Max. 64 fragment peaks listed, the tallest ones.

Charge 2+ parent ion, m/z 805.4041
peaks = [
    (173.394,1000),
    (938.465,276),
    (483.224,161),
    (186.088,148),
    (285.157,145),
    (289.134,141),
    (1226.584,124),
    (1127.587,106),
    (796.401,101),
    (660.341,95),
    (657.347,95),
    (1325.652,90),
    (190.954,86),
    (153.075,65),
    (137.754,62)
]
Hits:
- GQVVC[+57.0215]KPGSITPHTE, 90%
Chemical formula: C68H112N20O23S | Theoretical neutral mass: 1608.7930 Da | Precursor mass error: +0.4 ppm | Intensity explained: 48% | Cleavages seen: 5 of 14 | Source protein: Elongation factor Tu (tuf, A0A0D8FWX0) | Residues: 291-305 | Species: Ferrimicrobium acidiphilum | Observed mass: 1608.794 Da | Cleavage: one end was not made by the enzyme
Ion assignments: b(2) 186.088; b(3) 285.157; internal C[+57.0215]K 289.134; y(4) 483.224; p-H2O^2 796.401; y(9) 938.465; b(11) 1127.587; y(11) 1226.584; y(12) 1325.652

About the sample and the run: Taxonomy: Ferrimicrobium acidiphilum DSM 19497. Conditions of this sample: run type: fraction series; strain: DSM 19497; material: cells; fraction: basic reverse phase fraction 05. The proteins underwent trypsin digestion. Measured on Orbitrap Fusion (HCD).